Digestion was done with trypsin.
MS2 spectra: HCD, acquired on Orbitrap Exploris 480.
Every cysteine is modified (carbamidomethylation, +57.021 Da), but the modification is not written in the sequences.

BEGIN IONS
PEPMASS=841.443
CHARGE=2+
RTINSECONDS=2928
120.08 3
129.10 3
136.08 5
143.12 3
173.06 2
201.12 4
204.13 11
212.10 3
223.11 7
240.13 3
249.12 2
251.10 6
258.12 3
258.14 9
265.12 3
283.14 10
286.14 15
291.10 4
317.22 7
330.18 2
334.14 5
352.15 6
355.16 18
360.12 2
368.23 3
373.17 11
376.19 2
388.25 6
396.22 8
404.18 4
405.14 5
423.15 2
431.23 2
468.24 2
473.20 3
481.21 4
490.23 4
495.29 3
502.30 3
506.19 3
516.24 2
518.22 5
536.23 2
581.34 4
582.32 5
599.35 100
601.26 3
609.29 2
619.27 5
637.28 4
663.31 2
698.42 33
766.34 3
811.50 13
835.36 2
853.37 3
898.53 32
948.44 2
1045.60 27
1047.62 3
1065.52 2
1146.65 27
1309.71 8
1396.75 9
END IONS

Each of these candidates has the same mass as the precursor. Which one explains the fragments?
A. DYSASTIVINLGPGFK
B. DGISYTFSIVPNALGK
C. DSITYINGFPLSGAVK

Choice B, DGISYTFSIVPNALGK.

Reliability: confident, 99%
Marked peaks: imm(F) (120.08) | y(1)-H2O+ (129.10) | imm(Y) (136.08) | b(2)+ (173.06) | int(IS) (201.12) | y(2)+ (204.13) | int(PN) (212.10) | int(SY-CO) (223.11) | int(TF) (249.12) | int(SY) (251.10) | a(3)+ (258.14) | int(YT) (265.12) | int(PNA) (283.14) | b(3)+ (286.14) | y(3)+ (317.22) | int(SYT-H2O) (334.14) | int(SYT) (352.15) | b(4)-H2O+ (355.16) | b(4)+ (373.17) | y(4)+ (388.25) | int(PNAL) (396.22) | y(5)+ (502.30) | b(5)-H2O+ (518.22) | b(5)+ (536.23) | y(6)-NH3+ (582.32) | y(6)+ (599.35) | a(6)+ (609.29) | b(6)-H2O+ (619.27) | b(6)+ (637.28) | y(7)+ (698.42) | b(7)-H2O+ (766.34) | y(8)+ (811.50) | b(8)-H2O+ (853.37) | y(9)+ (898.53) | y(10)+ (1045.60) | b(10)-H2O+ (1065.52) | y(11)+ (1146.65) | y(12)+ (1309.71) | y(13)+ (1396.75)